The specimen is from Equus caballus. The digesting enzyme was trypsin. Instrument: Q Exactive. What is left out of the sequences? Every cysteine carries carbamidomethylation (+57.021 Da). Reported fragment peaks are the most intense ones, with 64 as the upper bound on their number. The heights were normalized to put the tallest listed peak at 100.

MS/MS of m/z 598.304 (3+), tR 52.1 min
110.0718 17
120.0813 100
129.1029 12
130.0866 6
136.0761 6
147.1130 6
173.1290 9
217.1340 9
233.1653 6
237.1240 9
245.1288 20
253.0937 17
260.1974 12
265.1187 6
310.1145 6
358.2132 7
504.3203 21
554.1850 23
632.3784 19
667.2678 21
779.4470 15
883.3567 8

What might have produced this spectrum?
DHGDELFSLFGAPFLK 99%

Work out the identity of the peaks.
imm. H 110.07
imm. F 120.08
y(1)-H2O 129.10
y(1)-NH3 130.09
y(1) 147.11
internal PF-CO 217.13
internal PF 245.13
b(2) 253.09
y(2) 260.20
b(3) 310.11
internal PFL 358.21
y(4) 504.32
b(5) 554.19
y(6) 632.38
b(6) 667.27
y(7) 779.45
b(8)-H2O 883.36

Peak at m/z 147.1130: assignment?
m/z 147.1130 = y(1); the last residue (K), charge 1+.